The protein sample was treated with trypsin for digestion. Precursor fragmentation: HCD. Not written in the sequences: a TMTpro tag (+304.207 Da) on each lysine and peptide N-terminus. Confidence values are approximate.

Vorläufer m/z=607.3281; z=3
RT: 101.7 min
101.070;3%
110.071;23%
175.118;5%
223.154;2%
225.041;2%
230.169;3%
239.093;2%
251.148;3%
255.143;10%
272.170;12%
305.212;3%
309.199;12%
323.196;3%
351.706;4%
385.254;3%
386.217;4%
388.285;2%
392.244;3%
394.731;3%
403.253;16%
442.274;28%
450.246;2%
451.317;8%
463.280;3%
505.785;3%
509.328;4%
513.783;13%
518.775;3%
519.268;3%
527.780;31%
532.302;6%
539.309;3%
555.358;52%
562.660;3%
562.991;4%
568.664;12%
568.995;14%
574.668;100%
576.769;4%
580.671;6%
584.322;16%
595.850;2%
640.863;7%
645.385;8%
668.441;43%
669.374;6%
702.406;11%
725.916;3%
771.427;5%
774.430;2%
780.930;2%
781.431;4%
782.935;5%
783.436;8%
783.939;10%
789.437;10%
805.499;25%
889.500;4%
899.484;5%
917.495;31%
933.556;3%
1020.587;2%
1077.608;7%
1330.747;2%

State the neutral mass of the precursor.
It is 1818.962 Da, since (m/z − 1.00728) × 3 gives that value.

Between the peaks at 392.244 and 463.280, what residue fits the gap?
A residue mass of 71.037, that of alanine (A), matches the observed gap of 71.036.

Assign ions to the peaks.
{"175.12": "y(1)", "272.17": "y(2)", "385.25": "y(3)", "442.27": "y(4)", "555.36": "y(5)", "668.44": "y(6)", "805.50": "y(7)", "403.25": "y(7)(2+)", "933.56": "y(8)", "1020.59": "y(9)", "1077.61": "y(10)", "539.31": "y(10)(2+)", "595.85": "y(11)(2+)", "392.24": "b(1)", "463.28": "b(2)", "576.77": "b(8)(2+)", "255.14": "y(2)-NH3", "1330.75": "y(13)-H3PO4", "532.30": "b(3)-H3PO4", "645.39": "b(4)-H3PO4", "702.41": "b(5)-H3PO4", "789.44": "b(6)-H3PO4", "917.50": "b(7)-H3PO4", "527.78": "b(8)-H3PO4(2+)", "584.32": "b(9)-H3PO4(2+)", "640.86": "b(10)-H3PO4(2+)", "669.37": "b(11)-H3PO4(2+)", "725.92": "b(12)-H3PO4(2+)", "574.67": "precursor-H3PO4(3+)", "223.15": "internal HL-CO", "251.15": "internal HL", "101.07": "imm(Q)", "110.07": "imm(H)", "305.21": "whole tag"}

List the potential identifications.
SAS(+79.97)LGSQHLLGLPR
Chance of being right: 99%
Also possible: none

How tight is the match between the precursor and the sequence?
The error is -2.9 ppm, given a calculated m/z of 607.3299.

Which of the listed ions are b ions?
b1, b2 and b8.

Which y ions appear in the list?
y1, y2, y3, y4, y5, y6, y7, y8, y9, y10 and y11.